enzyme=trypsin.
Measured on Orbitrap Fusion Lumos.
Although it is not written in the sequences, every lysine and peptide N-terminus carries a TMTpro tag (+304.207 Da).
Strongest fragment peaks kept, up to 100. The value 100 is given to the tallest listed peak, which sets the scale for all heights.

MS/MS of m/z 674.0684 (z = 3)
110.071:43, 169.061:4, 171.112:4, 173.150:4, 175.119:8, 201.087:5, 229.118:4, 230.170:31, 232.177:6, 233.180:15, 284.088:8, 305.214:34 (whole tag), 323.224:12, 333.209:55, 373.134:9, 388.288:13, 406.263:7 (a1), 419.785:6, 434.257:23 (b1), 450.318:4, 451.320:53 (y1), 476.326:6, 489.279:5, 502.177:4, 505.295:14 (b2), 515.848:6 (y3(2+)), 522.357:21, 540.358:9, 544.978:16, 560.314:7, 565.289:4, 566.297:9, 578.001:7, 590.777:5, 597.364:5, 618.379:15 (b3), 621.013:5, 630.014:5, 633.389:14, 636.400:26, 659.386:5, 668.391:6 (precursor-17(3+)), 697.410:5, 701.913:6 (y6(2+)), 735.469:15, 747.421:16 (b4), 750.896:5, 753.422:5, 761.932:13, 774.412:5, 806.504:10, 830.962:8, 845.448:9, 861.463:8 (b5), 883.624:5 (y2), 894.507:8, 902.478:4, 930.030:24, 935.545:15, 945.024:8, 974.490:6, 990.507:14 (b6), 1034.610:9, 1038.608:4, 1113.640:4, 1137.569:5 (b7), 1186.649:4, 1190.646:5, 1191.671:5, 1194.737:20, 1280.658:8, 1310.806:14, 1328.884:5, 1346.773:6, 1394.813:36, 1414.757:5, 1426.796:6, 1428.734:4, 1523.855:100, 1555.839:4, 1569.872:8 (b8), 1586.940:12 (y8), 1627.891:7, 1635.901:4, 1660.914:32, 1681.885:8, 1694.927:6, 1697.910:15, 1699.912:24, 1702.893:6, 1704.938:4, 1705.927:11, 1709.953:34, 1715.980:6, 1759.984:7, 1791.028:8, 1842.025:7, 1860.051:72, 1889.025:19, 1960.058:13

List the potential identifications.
{"EALENEFKK": 0.99}

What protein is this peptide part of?
Glutathione S-transferase omega-1 (Gsto1, O09131), residues 144 to 152.

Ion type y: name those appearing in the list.
y1, y2, y3, y6 and y8.

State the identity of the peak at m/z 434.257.
Identity of m/z 434.257: b1 - the first residue (E), charge 1+.

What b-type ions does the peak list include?
b1, b2, b3, b4, b5, b6, b7 and b8.